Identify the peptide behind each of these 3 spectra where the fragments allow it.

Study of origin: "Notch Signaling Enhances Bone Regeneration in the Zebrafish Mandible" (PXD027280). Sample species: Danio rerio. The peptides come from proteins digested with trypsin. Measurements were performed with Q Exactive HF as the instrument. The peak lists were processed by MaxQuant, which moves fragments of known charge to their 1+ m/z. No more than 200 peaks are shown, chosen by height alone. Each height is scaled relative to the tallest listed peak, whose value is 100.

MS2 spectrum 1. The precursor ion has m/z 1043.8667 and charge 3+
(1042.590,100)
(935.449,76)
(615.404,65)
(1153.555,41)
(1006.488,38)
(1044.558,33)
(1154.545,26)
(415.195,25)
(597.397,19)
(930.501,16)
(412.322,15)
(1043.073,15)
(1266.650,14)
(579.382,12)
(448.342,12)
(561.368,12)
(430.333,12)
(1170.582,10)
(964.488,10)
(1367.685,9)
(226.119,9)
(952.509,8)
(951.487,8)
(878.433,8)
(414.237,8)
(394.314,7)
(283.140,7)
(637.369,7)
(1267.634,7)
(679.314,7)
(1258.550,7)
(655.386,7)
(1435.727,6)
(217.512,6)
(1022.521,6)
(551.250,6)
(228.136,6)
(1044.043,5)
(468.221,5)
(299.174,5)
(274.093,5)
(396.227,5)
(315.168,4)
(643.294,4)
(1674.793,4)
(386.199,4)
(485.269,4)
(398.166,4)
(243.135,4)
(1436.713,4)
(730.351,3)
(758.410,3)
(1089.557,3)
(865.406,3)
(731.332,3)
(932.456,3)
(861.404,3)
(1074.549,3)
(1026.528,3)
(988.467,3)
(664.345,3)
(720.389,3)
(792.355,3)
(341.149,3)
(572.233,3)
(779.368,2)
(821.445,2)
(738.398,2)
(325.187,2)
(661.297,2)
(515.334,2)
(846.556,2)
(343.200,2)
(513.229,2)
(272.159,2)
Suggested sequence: TAVAAAGLTTLLENQGSYTIFAPTNEAFEK at M+1, probable, 85%
Mods: none | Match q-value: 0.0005 | Order taken from the database: T1-V3, G7-L8, T9-Q15, G16-Y18, P23-K30
Ions assigned:
b3 272.16
b4-H2O 325.19
b4 343.20
b5-H2O 396.23
b5 414.24
y8++ 468.22
b6 485.27
internal PTNEA 513.23
b8-H2O 637.37
b8 655.39
y8 935.45
y9-H2O 988.47
y9 1006.49
y10 1153.56
y11 1266.65
y12 1367.69
y15 1674.79

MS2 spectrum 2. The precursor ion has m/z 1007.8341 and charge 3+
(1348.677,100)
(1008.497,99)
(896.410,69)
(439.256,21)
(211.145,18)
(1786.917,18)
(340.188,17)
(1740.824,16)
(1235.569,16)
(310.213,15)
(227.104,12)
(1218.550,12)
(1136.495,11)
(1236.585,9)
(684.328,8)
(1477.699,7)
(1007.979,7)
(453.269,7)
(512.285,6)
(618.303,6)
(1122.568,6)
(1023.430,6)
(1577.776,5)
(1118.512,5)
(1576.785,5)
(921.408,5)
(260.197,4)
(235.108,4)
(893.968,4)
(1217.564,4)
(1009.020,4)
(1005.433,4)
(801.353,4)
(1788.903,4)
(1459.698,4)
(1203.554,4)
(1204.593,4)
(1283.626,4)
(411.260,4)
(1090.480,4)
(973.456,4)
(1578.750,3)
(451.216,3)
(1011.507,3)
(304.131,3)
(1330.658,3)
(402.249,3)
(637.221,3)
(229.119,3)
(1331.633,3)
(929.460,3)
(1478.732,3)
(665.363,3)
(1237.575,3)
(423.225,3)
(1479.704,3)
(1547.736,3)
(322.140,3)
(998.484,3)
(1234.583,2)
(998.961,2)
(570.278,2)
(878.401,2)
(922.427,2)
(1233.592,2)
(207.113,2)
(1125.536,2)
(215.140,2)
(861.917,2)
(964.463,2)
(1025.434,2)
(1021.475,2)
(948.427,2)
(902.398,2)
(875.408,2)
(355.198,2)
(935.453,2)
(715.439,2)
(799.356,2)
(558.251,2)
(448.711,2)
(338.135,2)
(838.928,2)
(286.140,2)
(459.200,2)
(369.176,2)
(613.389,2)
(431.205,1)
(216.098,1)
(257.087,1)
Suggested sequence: YASIC[+57.0215]QQN[+0.9840]GLVPIVEPEILPDGDHDLK, favoured, 80% or YASIC[+57.0215]Q[+0.9840]QNGLVPIVEPEILPDGDHDLK, outside chance, 10% or YASIC[+57.0215]QQ[+0.9840]NGLVPIVEPEILPDGDHDLK, outside chance, 10%
Too few site-determining ions to place the modification firmly.
Ions assigned (first sequence):
a2 207.11
internal PI 211.15
internal EP 227.10
internal VE 229.12
b2 235.11
y2 260.20
internal N[+0.9840]GL 286.14
b3-H2O 304.13
internal LVP 310.21
b3 322.14
internal PEI 340.19
internal PIVE 439.26
y8++ 448.71
internal PEIL 453.27
y4 512.29
internal PDGDHD 637.22
y6 684.33
y7 799.36
y8-H2O 878.40
y16++ 893.97
y8 896.41
b9 1023.43
b10-H2O 1118.51
y10 1122.57
b10 1136.50
b11-H2O 1217.56
b11-NH3 1218.55
y11-H2O 1233.59
y11-NH3 1234.58
b11 1235.57
y12-H2O 1330.66
y12-NH3 1331.63
y12 1348.68
y13-H2O 1459.70
y13 1477.70
y14 1576.79
y14 isotope 1577.78
y16 1786.92

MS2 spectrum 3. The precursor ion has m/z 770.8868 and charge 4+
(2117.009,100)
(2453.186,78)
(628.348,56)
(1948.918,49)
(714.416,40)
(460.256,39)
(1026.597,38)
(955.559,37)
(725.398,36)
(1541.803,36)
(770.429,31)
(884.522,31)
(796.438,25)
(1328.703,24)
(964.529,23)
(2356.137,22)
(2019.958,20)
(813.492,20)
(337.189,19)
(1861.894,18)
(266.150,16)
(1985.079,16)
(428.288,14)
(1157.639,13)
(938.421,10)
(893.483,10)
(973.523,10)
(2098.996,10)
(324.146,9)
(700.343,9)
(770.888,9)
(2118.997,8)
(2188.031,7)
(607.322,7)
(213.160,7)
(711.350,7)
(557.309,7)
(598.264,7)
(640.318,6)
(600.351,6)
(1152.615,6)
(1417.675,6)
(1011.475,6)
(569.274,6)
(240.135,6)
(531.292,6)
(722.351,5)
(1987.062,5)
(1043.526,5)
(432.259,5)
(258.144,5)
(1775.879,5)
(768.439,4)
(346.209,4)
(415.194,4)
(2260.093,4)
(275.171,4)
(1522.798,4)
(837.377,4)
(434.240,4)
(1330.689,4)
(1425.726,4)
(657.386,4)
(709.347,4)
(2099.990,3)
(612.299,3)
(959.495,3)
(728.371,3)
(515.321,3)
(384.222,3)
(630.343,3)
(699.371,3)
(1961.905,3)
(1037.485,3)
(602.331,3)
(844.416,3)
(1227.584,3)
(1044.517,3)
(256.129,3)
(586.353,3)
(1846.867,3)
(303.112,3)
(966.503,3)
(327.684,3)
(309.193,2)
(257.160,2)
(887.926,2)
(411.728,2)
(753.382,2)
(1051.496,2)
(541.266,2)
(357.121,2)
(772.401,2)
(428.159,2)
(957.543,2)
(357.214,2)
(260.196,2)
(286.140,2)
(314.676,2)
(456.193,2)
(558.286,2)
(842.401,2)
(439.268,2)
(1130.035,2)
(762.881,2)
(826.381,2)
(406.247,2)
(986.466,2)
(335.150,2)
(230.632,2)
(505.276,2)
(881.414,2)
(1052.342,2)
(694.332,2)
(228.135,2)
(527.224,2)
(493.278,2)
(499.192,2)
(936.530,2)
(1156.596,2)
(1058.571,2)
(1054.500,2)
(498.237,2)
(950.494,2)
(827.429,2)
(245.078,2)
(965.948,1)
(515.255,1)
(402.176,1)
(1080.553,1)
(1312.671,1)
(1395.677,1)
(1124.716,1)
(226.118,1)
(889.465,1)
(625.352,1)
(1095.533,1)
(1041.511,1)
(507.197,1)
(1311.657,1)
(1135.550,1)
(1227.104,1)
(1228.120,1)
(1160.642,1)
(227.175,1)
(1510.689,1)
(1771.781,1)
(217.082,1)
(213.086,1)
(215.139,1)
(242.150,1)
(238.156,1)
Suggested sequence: PAPPPPAPPAAPASSSNRPPWVTDDNFAQK, probable, 90%
Mods: none | Order taken from the database: P1-P3, N17-R18, P19-W21, Q29-K30
Ions assigned:
internal TD 217.08
a3 238.16
internal PAA 240.14
internal PAS 256.13
y2-H2O 257.16
y2-NH3 258.14
b3 266.15
y2 275.17
internal APPA 337.19
y3 346.21
a5 432.26
internal PAPPA 434.24
b5 460.26
y4 493.28
internal PAPPAA 505.28
internal PPAPPA 531.29
b6 557.31
a7 600.35
y5 607.32
b7 628.35
y12-H2O++ 700.34
y12++ 709.35
y6 722.35
b8 725.40
precursor++++ 770.89
y7 837.38
y14++ 844.42
y15++ 887.93
b10 893.48
a11 936.53
y8 938.42
b11 964.53
y17-H2O++ 965.95
y9 1037.49
y21++ 1130.04
y23++ 1227.10
y12 1417.68
y16 1861.89
y17 1948.92
y18 2019.96
y19-H2O 2099.00
y19-H2O isotope 2099.99
y19 2117.01
y20 2188.03
y22 2356.14
y23 2453.19